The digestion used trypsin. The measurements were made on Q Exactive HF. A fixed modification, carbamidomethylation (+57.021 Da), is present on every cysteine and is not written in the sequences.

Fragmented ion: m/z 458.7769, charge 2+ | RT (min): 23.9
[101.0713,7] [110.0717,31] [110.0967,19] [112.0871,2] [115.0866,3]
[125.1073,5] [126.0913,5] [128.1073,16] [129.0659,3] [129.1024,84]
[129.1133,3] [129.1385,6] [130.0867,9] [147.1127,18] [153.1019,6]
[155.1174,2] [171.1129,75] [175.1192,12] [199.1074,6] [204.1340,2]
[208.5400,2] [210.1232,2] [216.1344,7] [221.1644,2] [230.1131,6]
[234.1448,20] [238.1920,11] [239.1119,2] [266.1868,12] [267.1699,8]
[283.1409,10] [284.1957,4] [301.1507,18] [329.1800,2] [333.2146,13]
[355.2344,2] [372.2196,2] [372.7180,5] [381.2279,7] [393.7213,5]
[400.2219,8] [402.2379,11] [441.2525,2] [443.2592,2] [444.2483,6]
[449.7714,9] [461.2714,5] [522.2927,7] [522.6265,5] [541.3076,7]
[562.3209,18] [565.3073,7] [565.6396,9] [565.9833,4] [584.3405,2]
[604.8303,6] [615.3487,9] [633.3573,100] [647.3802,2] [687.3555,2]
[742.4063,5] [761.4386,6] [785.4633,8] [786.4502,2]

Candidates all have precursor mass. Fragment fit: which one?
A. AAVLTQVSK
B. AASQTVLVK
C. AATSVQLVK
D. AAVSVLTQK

Choice A, AAVLTQVSK. Match counts for b and y ions: 7 for A, 2 for B, 1 for C and 2 for D.

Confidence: 0.98
Matched peaks:
101.0713 → immonium Q
115.0866 → a(2)
129.1024 → y(1)-H2O
130.0867 → y(1)-NH3
147.1127 → y(1)
216.1344 → y(2)-H2O
234.1448 → y(2)
333.2146 → y(3)
355.2344 → b(4)
443.2592 → y(4)-H2O
444.2483 → y(4)-NH3
449.7714 → p-H2O++
461.2714 → y(4)
562.3209 → y(5)
584.3405 → b(6)